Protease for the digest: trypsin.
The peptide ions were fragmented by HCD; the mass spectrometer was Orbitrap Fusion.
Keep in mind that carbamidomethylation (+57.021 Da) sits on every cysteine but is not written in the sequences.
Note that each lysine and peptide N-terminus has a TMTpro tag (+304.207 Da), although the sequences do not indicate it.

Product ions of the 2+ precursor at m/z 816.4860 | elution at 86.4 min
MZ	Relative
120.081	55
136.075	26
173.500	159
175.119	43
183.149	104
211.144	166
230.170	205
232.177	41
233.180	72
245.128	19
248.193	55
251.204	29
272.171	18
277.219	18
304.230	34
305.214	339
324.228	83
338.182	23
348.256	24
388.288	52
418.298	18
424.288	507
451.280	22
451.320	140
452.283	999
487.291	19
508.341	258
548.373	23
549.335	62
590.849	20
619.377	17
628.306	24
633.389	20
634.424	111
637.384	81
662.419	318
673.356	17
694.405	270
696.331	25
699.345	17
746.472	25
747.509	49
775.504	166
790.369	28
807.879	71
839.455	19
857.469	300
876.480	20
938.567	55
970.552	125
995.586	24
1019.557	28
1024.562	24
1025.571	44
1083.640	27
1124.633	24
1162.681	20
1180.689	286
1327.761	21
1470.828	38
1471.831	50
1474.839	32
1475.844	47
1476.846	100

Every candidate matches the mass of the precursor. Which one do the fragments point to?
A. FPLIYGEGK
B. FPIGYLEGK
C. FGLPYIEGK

The answer is FPLIYGEGK, option A. Matched fragment ions of the b and y series: 16 for A, 12 for B and 8 for C.

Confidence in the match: 0.99
Assigned peaks:
m/z 120.081: F immonium
m/z 136.075: Y immonium
m/z 183.149: internal PL-CO
m/z 211.144: internal PL
m/z 305.214: intact tag
m/z 324.228: internal PLI
m/z 424.288: a1
m/z 451.320: y1
m/z 452.283: b1
m/z 487.291: internal PLIY
m/z 508.341: y2
m/z 549.335: b2
m/z 590.849: y8++
m/z 619.377: y3-H2O
m/z 634.424: a3
m/z 637.384: y3
m/z 662.419: b3
m/z 673.356: internal PLIYGE
m/z 694.405: y4
m/z 747.509: a4
m/z 775.504: b4
m/z 839.455: y5-H2O
m/z 857.469: y5
m/z 938.567: b5
m/z 970.552: y6
m/z 995.586: b6
m/z 1083.640: y7
m/z 1124.633: b7
m/z 1162.681: y8-H2O
m/z 1180.689: y8